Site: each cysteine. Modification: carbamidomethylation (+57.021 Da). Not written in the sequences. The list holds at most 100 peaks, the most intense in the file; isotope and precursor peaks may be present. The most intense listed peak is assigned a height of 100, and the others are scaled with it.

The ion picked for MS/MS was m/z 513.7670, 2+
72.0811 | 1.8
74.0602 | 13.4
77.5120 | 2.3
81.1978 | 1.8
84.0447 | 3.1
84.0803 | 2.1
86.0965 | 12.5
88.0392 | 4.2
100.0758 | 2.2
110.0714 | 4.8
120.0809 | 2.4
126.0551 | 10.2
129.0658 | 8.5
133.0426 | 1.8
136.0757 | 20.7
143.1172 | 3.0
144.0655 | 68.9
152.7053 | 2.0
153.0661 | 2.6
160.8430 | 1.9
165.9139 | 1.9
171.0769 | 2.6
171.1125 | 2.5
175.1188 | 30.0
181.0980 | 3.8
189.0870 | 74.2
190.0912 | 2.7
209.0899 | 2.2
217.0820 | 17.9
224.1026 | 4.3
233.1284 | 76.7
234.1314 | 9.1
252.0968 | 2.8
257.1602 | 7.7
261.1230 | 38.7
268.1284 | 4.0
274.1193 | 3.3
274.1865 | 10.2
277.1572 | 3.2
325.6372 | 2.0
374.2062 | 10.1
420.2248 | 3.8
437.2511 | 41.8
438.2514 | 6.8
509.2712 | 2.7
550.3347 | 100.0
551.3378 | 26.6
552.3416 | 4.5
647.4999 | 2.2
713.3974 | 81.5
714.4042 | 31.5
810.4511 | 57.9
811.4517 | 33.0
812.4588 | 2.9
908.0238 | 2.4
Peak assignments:
* 175.1188 = y1
* 274.1865 = y2
* 437.2511 = y3
* 550.3347 = y4
* 713.3974 = y5
* 810.4511 = y6
* 217.0820 = b2
* 257.1602 = y2-NH3
* 420.2248 = y3-NH3
* 88.0392 = a1
* 189.0870 = a2
* 233.1284 = PY-CO internal
* 261.1230 = PY internal
* 277.1572 = YL internal
* 374.2062 = PYL internal
* 72.0811 = imm(V)
* 74.0602 = imm(T)
* 86.0965 = imm(L/I)
* 136.0757 = imm(Y)
* 190.0912 = a2 isotope
* 234.1314 = PY-CO internal isotope
* 438.2514 = y3 isotope
* 551.3378 = y4 isotope
* 552.3416 = y4 2nd isotope
* 714.4042 = y5 isotope
* 811.4517 = y6 isotope
* 812.4588 = y6 2nd isotope
Top hit: DTPYLYVR, 99%
Mods: none
Monoisotopic mass: 1025.5182 Da
Explained intensity: 82%
Bonds covered: 6 of 7
Precursor neutral mass: 1025.519 Da
Stretches of unproven order: D1-T2

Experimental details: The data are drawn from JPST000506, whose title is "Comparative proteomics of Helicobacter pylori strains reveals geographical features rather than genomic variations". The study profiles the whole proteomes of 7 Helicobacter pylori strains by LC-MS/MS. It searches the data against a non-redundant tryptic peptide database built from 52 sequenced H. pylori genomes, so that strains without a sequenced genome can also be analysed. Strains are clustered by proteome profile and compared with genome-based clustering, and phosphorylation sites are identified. Conditions of this sample: organism: Helicobacter pylori. The proteins underwent trypsin digestion.